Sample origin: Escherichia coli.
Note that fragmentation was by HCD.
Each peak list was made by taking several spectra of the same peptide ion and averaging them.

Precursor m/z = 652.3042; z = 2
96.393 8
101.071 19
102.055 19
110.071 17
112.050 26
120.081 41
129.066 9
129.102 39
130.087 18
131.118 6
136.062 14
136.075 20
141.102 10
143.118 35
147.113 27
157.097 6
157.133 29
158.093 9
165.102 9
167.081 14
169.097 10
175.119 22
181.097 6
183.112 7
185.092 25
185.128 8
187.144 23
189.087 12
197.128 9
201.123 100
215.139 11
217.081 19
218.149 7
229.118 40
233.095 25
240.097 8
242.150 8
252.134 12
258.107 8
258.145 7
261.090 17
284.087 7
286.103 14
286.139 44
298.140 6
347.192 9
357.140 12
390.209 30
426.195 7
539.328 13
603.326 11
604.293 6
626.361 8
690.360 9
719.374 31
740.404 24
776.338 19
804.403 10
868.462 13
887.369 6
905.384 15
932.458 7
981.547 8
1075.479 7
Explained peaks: 147.113 = y1 | 347.192 = y3 | 604.293 = y5 | 776.338 = y7 | 905.384 = y8 | 1075.479 = y10 | 229.118 = b2 | 286.139 = b3 | 129.102 = y1-H2O | 130.087 = y1-NH3 | 887.369 = y8-H2O | 201.123 = a2 | 258.145 = a3 | 101.071 = imm Q | 102.055 = imm E
Candidates:
* DLGLEGDEQAEK (prob. 99%)
Molecular formula: C53H86N14O24
Theoretical neutral mass: 1302.5939 Da
Explained intensity: 35%
Cleavages seen: 7 of 11
Residues the ladder does not order: D1-L2, G6-D7, E8-Q9, A10-E11